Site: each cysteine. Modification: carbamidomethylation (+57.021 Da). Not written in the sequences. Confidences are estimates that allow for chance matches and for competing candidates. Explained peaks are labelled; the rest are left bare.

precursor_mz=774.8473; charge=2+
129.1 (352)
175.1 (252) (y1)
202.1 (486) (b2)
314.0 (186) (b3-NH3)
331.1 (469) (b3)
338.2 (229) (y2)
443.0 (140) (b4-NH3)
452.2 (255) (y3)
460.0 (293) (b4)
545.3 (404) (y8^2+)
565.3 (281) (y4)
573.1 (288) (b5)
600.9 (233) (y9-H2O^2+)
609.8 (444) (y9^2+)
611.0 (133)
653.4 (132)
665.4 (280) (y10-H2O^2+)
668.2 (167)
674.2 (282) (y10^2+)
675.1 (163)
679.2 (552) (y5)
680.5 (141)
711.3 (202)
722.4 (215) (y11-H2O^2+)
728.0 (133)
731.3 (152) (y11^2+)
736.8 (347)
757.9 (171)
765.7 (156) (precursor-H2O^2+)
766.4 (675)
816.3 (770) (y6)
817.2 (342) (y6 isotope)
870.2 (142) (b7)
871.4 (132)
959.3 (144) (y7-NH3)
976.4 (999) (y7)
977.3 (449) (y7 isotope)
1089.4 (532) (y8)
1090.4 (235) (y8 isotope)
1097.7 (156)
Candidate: SNEELCHNLNYR - very high
Error: +0.9 ppm; Share of listed intensity explained: 76%; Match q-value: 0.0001; Observed mass: 1547.680 Da

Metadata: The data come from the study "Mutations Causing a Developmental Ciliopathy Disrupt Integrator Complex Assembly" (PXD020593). Species in the dataset: Drosophila melanogaster and Homo sapiens. Sample details: strain: S2. Digestion was done with trypsin. Mass spectrometer used: Orbitrap Fusion. The fragment scans are low resolution (about ±0.5 m/z).